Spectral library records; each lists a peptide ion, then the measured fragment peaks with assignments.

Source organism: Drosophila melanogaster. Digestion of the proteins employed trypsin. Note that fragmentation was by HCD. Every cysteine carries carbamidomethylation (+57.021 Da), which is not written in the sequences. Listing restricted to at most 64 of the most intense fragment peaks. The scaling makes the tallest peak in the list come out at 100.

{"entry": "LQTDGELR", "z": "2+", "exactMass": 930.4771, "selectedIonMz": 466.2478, "ions": [[110.072, 8.7], [120.081, 8.9], [129.103, 7.9], [131.082, 5.3], [131.118, 38.1], [144.048, 15.5], [157.061, 5.8], [159.077, 7.5], [161.093, 10.9], [166.087, 11.6], [171.059, 6.0], [172.043, 5.6], [175.072, 4.3], [175.120, 14.0, "y(1)"], [185.093, 7.3], [189.070, 27.7], [199.181, 4.4], [203.067, 7.8], [208.098, 7.5], [210.197, 6.8], [210.210, 10.9], [212.104, 8.8], [213.088, 5.2], [217.065, 12.4], [225.124, 15.5, "b(2)-NH3"], [230.114, 7.0], [232.112, 14.8], [237.124, 6.8], [238.119, 4.5], [242.151, 21.6, "b(2)"], [243.145, 4.6], [251.151, 4.3], [260.107, 5.5], [283.140, 4.2], [288.204, 25.9, "y(2)"], [303.407, 3.8], [316.152, 8.1], [354.142, 15.9], [389.252, 5.1], [391.694, 3.9], [400.700, 8.9, "y(7)-H2O²⁺"], [448.220, 11.1], [474.269, 36.7, "y(4)"], [502.336, 13.7], [536.249, 4.5], [542.205, 5.5], [554.259, 4.5], [570.200, 13.9], [572.318, 6.1], [589.296, 16.6, "y(5)"], [615.421, 20.5], [646.318, 5.1], [671.386, 12.8], [673.320, 3.8, "y(6)-NH3"], [683.283, 6.2], [690.344, 100.0, "y(6)"], [714.346, 5.3], [728.505, 6.3], [752.305, 8.9], [770.316, 8.9], [783.364, 4.1], [800.393, 4.7, "y(7)-H2O"], [801.377, 18.8, "y(7)-NH3"], [818.402, 9.1, "y(7)"]]}
Estimated confidence: very strong